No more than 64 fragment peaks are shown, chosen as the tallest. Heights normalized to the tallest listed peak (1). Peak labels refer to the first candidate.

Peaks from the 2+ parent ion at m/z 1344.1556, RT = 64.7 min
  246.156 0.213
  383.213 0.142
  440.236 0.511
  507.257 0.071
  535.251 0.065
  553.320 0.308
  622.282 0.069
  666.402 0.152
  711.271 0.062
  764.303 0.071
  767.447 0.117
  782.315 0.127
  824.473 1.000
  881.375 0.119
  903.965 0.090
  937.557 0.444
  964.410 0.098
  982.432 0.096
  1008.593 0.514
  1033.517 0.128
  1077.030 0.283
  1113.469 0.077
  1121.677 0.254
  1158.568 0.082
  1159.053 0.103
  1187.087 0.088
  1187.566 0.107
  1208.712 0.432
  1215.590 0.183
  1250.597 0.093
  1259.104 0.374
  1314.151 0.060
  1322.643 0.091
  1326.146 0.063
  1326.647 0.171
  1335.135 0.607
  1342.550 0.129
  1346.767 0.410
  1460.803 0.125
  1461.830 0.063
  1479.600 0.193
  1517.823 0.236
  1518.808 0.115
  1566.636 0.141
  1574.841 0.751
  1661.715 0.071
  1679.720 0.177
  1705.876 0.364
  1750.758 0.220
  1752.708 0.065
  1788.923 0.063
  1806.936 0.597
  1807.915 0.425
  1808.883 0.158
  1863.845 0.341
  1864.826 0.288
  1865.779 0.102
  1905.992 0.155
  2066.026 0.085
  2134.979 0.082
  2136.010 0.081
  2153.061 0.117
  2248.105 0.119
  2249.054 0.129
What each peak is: y2 +AR = 246.156; y3 +H = 383.213; y4 +G = 440.236; y5 +I = 553.320; y6 +I = 666.402; y7 +T = 767.447; y8 +G = 824.473; y9 +I = 937.557; y10 +A = 1008.593; y11 +L = 1121.677; y12 +S = 1208.712; y14 +DH = 1460.803; y15 +G = 1517.823; y16 +G = 1574.841; y17 +M = 1705.876; y18 +T = 1806.936; y18^2+ = 903.965; y19 +V = 1905.992; y20 +C(cam) = 2066.026; y20^2+ = 1033.517; y21 +S = 2153.061; y21^2+ = 1077.030; y22^2+ +Y = 1158.568; y23^2+ +G = 1187.087; y24^2+ +G = 1215.590; y25^2+ +S = 1259.104; b6 = 535.251; b7 +S = 622.282; b8 +C(cam) = 782.315; b9 +V = 881.375; b10 +T = 982.432; b11 +M = 1113.469; b14 +GGD = 1342.550; b15 +H = 1479.600; b16 +S = 1566.636; b17 +L = 1679.720; b18 +A = 1750.758; b19 +I = 1863.845; b22 +GTI = 2134.979; b23 +I = 2248.105; y18-H2O = 1788.923; y21-NH3 = 2136.010; y25-NH3^2+ = 1250.597; b8-H2O = 764.303; b10-H2O = 964.410; b17-H2O = 1661.715; a6 = 507.257; precursor-H2O^2+ = 1335.135
Putative peptide: AVSGGYSC(cam)VTMGGDHSLAIGTIIGHAR (0.99)
Chemical formula: C113H183N35O37S2 | Calculated monoisotopic mass: 2686.2956 Da | Precursor mass error: +0.4 ppm | Intensity explained: 82% | Backbone bonds with an ion: 24 of 26 | Taxon: Mus musculus | Precursor neutral mass: 2686.297 Da

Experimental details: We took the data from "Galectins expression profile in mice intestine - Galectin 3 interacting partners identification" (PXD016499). Organism(s): Mus musculus. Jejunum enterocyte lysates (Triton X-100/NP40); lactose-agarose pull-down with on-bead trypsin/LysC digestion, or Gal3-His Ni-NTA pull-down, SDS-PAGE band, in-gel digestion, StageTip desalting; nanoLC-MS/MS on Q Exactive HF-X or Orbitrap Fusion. The sample: strain: C57BL/6; material: jejunum enterocytes. The proteins were cleaved with trypsin. Precursor fragmentation: HCD.